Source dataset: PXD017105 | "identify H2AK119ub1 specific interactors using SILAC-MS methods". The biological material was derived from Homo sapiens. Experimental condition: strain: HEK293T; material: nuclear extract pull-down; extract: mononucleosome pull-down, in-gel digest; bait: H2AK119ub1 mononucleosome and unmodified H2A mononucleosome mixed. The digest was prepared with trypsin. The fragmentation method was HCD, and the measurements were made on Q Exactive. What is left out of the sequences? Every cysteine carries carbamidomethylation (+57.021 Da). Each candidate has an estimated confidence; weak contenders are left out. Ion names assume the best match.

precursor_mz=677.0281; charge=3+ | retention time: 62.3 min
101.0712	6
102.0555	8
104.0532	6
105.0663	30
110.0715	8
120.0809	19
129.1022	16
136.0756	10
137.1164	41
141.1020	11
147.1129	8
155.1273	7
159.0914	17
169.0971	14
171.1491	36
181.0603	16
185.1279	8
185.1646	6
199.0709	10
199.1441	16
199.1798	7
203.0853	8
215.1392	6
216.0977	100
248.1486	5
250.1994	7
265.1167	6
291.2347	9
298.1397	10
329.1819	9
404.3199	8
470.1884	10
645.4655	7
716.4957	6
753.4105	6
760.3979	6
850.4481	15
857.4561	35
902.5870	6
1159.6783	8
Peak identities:
185.1279,y1+
760.3979,y6+
857.4561,y7+
850.4481,y14++
199.1441,b2+
171.1491,a2+
102.0555,immonium E
104.0532,immonium M
136.0756,immonium Y
Proposed peptide: VVMALTYEEK[Label:13C(6)15N(2)]PPYAMLR[Label:13C(6)15N(4)]
Estimated probability: 0.60
Other candidates: -